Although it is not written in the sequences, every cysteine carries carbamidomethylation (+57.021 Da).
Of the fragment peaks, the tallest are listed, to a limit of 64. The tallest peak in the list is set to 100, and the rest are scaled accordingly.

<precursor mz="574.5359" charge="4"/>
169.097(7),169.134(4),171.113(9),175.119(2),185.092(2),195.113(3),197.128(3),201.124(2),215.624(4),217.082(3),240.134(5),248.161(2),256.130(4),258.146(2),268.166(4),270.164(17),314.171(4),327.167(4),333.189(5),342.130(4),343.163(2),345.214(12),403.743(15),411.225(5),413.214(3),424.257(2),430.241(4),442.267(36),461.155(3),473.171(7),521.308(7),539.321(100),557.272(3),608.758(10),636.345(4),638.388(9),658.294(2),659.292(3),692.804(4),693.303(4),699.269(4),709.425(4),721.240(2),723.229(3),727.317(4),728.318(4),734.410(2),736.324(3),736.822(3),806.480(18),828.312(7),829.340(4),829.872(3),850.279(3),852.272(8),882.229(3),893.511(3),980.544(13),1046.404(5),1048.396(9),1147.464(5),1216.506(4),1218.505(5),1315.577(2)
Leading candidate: not identified
Neutral mass: 2294.114 Da

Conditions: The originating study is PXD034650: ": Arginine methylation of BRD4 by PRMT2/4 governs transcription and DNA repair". Sample from Homo sapiens. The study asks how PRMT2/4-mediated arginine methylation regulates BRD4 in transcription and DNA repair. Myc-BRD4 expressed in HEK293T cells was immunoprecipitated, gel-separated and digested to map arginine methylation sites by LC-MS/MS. The sample: strain: HEK293T; material: Myc-BRD4 immunoprecipitate gel band; genotype: overexpression of Myc-BRD4. Proteins were subjected to digestion with trypsin. These are HCD spectra acquired on Orbitrap Fusion Lumos.